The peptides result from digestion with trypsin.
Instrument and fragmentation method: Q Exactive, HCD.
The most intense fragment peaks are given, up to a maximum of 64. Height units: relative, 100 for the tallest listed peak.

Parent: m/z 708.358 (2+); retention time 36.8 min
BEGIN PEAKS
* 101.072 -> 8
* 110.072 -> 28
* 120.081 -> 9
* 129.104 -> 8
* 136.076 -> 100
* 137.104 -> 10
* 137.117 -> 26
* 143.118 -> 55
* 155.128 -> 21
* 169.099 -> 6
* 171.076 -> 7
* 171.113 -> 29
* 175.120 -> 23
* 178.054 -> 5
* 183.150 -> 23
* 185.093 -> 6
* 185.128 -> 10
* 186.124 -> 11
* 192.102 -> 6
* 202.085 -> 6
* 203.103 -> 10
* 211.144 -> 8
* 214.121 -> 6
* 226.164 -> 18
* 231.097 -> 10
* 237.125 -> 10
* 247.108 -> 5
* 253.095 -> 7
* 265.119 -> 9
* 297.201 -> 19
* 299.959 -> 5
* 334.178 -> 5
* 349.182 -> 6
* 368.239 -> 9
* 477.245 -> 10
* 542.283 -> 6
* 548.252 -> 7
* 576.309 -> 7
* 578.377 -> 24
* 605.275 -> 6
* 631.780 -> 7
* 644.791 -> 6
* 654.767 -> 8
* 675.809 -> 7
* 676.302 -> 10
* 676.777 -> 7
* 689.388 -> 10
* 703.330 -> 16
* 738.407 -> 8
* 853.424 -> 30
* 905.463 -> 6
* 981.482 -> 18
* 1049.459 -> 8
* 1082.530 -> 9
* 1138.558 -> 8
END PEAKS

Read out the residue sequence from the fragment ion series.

For the precursor at m/z 708.358 in charge state 2+, the neutral mass is 1414.701 Da.

Series: y; read from: C-terminus; start: water plus a proton (19.018):
y1 155.128: +136.110 = K(+8.01)
y2 226.164: +71.036 = A
y3 297.201: +71.037 = A
y4 368.239: +71.038 = A
y6 578.377: +210.138 = tentatively L/I + P, order unknown
y7 738.407: +160.030 = C(+57.02)
y8 853.424: +115.017 = D
y9 981.482: +128.058 = Q
y10 1082.530: +101.048 = T
Whole peptide (MH+) minus the last y ion: 333.18 = residues left unassigned

b-ion ladder, read starting at the N-terminus, from a single proton (1.007):
b2 171.113: +170.106 = tentatively A + V, or G + L/I, order unknown
b3 334.178: +163.065 = Y

So far the sequence reads <170.106>YTQDC(cam)<210.138>AAAK(+8), with masses in place of the unread parts.

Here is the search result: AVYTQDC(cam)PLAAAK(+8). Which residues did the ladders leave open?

170.106 Da is AV, whose residues add up to 170.106.
210.138 Da is PL, whose residues add up to 210.137.
Its calculated mass is 1414.701 Da, and the precursor gives 1414.701.

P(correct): 0.99
Marked peaks: 136.076 = imm. Y; 143.118 = a2+; 853.424 = y8+; 171.113 = b2+; 137.117 = y1-H2O+; 578.377 = y6+; 183.150 = internal-PL-CO; 155.128 = y1+; 297.201 = y3+; 981.482 = y9+; 226.164 = y2+; 185.128 = internal-LA; 237.125 = internal-YT-CO; 1082.530 = y10+; 265.119 = internal-YT; 368.239 = y4+; 211.144 = internal-PL; 738.407 = y7+; 101.072 = imm. Q; 214.121 = internal-AAA; 334.178 = b3+; 247.108 = internal-YT-H2O